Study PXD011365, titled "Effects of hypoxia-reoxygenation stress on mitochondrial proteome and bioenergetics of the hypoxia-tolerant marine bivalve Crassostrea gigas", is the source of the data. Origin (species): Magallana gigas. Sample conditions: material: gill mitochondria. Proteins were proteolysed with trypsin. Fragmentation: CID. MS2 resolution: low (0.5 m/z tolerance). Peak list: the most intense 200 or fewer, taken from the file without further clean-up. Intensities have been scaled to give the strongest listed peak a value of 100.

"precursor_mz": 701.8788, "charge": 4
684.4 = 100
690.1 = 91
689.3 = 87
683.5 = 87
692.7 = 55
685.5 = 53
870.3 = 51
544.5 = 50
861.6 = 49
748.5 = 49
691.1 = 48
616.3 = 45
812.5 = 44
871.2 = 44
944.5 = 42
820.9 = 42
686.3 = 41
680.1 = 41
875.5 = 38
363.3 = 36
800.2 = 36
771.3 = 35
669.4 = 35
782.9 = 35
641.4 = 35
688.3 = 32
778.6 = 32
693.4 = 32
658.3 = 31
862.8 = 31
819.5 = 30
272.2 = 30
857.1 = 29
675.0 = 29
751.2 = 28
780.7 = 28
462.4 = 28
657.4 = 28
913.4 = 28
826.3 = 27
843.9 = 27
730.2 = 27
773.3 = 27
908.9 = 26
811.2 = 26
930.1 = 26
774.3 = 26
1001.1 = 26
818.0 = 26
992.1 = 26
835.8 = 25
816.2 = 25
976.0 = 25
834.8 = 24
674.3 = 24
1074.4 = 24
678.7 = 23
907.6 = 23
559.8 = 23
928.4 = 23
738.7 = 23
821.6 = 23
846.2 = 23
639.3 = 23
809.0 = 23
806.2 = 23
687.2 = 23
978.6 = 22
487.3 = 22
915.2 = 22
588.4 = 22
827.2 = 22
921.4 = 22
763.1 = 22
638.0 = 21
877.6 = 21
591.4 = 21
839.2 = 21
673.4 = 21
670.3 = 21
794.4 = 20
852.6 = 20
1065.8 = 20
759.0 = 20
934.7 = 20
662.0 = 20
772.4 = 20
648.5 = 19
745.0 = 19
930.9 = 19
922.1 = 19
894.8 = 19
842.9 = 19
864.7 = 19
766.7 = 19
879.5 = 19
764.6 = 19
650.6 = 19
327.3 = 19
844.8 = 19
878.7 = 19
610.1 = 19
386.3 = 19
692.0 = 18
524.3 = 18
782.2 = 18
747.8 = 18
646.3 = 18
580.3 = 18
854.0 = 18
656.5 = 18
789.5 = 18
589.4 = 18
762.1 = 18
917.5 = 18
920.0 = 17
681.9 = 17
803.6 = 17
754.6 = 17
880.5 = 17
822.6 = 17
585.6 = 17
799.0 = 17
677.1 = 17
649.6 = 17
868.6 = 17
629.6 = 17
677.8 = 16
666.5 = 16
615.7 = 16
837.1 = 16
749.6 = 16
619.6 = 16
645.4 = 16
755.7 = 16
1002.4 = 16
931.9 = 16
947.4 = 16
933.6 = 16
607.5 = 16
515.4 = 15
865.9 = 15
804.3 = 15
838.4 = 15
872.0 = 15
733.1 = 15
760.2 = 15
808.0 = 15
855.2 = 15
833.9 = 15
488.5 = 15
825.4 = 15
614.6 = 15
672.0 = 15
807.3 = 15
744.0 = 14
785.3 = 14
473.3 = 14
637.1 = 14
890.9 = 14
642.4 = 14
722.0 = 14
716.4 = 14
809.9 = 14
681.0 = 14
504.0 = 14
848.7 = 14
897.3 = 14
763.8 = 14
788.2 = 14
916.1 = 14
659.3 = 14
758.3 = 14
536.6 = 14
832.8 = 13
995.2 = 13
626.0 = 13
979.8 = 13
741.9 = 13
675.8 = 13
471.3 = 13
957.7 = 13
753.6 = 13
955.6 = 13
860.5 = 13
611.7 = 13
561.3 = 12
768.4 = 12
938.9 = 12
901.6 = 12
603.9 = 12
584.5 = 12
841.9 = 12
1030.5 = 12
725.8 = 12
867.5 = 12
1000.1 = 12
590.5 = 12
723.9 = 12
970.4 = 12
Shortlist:
1) SNYLLNTGLAAIEEADLVLFIGTNPR | fairly high
Formula: C126H202N32O40
Monoisotopic mass: 2803.4756 Da
Error: +3.7 ppm
Matched intensity: 5%
Cleavages seen: 7 of 25
Fragment annotation:
mz,ion
272.2,y(2)
386.3,y(3)
487.3,y(4)
544.5,y(5)
591.4,b(5)
657.4,y(6)
917.5,y(8)
944.5,b(18)²⁺